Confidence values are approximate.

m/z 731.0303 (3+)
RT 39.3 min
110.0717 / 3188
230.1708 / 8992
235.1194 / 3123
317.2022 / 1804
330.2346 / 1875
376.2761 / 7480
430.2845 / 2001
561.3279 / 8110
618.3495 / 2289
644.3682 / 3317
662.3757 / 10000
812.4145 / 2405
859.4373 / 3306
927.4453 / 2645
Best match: [TMT6plex]-SIMTPHGPDVDC[Carbamidomethyl]FEK[TMT6plex]
How sure: almost certain, 99%
Modified residues: a TMT 6/10/11-plex tag on the N-terminus, carbamidomethylation on C12 and a TMT 6/10/11-plex tag on K15
Chemical formula: C90[13C]8H153N21[15N]2O29S2
Theoretical neutral mass: 2190.0855 Da
Share of listed intensity explained: 88%
Cleavages seen: 7 of 14
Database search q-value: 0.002
Protein match: Homogentisate 1,2-dioxygenase (hgd, Q6P2V4)
Neutral mass: 2190.069 Da
Order taken from the database: P5-V10, C12-E14
Peak identities:
ion	m/z
imm(H)	110.0717
whole tag	230.1708
internal-PH	235.1194
b1	317.2022
y1	376.2761
b2	430.2845
b3	561.3279
b4-H2O	644.3682
b4	662.3757
y4	812.4145
y5	927.4453

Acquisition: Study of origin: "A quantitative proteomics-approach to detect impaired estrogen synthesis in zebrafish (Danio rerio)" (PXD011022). Taxonomy: Danio rerio. Recorded for this sample: material: liver; time: 21 days exposure. Proteolytic enzyme: trypsin. MS instrument: Q Exactive.